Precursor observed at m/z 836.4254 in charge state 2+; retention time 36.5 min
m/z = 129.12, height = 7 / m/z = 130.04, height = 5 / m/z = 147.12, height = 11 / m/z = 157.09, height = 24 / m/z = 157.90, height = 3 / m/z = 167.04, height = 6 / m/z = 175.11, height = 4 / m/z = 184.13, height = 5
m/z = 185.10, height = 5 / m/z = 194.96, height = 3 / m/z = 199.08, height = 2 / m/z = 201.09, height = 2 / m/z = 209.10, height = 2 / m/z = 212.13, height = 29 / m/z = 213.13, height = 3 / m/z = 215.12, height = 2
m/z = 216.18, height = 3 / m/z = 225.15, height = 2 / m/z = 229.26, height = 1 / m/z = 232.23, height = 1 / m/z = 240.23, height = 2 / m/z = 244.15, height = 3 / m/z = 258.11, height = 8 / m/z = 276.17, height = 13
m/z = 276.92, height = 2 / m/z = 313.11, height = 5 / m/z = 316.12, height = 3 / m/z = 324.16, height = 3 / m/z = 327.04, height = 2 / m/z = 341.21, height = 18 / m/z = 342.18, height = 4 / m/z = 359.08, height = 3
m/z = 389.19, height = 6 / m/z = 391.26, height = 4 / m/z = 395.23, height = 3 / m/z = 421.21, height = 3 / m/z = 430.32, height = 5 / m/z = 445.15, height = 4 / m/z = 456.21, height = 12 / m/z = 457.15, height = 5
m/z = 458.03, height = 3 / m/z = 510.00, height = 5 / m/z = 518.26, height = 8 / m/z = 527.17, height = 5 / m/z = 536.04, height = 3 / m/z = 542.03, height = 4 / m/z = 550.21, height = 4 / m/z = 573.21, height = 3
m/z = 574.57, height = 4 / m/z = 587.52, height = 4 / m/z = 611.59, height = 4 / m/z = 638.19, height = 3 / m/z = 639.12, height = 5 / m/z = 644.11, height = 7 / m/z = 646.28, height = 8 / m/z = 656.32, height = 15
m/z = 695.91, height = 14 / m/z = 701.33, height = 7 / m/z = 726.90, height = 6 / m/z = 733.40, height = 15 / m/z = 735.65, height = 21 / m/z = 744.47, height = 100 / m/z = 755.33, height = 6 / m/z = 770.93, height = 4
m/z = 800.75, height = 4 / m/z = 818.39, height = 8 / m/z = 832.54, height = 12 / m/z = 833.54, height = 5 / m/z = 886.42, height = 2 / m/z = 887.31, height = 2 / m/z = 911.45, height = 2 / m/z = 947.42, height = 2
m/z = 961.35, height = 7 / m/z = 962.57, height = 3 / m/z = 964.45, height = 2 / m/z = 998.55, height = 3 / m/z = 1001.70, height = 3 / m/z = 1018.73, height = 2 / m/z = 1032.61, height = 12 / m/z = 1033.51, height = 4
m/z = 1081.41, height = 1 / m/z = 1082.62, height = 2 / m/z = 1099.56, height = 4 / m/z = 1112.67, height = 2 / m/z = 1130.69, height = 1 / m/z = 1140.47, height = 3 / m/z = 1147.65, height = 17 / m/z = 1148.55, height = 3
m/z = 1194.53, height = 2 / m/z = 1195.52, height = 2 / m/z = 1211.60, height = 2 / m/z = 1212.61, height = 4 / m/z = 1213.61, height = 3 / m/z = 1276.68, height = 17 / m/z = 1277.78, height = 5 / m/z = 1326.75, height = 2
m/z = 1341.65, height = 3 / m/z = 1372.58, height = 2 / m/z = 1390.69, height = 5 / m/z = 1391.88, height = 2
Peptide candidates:
1. ALPNEDAEVSKEIEK	99%
PTMs: none
Calculated monoisotopic mass: 1670.8363 Da
Error: -0.0 ppm
Intensity explained: 52%
Backbone bonds with an ion: 12 of 14
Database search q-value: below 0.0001
Species: Mycolicibacterium smegmatis
Neutral mass: 1670.836 Da
Assignments: 147.12 = y1 | 276.17 = y2 | 389.19 = y3 | 518.26 = y4 | 646.28 = y5 | 733.40 = y6 | 832.54 = y7 | 1032.61 = y9 | 1147.65 = y10 | 1276.68 = y11 | 1390.69 = y12 | 695.91 = y12^2 | 744.47 = y13^2 | 185.10 = b2 | 129.12 = y1-H2O | 258.11 = y2-H2O | 735.65 = y13-H2O^2 | 167.04 = b2-H2O | 157.09 = a2 | 833.54 = y7 13C | 1033.51 = y9 13C | 1148.55 = y10 13C | 1277.78 = y11 13C | 1391.88 = y12 13C

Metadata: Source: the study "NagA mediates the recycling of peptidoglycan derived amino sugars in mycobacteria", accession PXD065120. Species sampled: Mycolicibacterium smegmatis. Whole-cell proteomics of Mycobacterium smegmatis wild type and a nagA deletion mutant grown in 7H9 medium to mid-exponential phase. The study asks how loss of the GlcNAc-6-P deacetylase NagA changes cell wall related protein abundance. Sample details: material: whole cells; medium: Middlebrook 7H9; time: mid-exponential phase (OD600 0.8); genotype: nagA deletion mutant. Protease used: trypsin. Instrument | Orbitrap Fusion. Fragment m/z values are accurate only to about 0.5.